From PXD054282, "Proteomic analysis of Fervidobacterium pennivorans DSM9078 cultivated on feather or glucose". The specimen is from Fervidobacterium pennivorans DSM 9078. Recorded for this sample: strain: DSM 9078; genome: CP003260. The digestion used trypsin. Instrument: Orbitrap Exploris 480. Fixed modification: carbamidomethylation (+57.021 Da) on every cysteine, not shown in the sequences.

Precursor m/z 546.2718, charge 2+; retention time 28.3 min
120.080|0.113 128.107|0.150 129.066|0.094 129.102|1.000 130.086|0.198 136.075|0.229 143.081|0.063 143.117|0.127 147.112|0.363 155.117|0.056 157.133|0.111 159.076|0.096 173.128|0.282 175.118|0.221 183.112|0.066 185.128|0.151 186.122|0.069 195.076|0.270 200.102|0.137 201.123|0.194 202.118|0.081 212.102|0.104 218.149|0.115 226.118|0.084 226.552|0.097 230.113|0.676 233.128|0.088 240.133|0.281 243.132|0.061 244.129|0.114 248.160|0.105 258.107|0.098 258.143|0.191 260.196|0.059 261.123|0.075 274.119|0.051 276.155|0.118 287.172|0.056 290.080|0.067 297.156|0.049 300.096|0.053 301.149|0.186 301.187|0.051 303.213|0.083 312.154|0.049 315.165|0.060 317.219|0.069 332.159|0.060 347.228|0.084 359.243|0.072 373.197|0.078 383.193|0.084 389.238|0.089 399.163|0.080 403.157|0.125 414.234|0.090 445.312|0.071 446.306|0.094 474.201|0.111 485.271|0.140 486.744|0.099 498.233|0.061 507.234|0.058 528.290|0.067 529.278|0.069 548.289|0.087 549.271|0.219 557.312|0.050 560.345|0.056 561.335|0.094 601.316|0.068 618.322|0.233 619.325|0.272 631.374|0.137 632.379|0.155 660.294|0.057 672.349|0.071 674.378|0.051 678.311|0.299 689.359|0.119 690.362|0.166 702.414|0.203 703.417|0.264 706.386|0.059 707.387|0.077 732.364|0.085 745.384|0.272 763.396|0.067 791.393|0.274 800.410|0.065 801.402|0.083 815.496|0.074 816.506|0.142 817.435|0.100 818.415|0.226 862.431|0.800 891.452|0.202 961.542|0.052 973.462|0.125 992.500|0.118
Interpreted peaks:
  129.10 y1-H2O
  130.09 y1-NH3
  147.11 y1
  202.12 a2
  212.10 b2-H2O
  230.11 b2
  258.14 y2-H2O
  276.16 y2
  301.15 b3
  389.24 y3
  414.23 b4
  474.20 int. AIEC
  486.74 y8-H2O^2
  549.27 y4
  660.29 y5-H2O
  678.31 y5
  791.39 y6
  862.43 y7
  973.46 y8-NH3
Candidate: TQAIECIEK
Match confidence: secure
Alternatives: n/a
Molecular formula: C45H78N12O17S
Calculated monoisotopic mass: 1090.5329 Da
Bonds covered: 7 of 8
Organism: Fervidobacterium pennivorans
Precursor neutral mass: 1090.529 Da
Residues whose order the peaks leave open: T1-Q2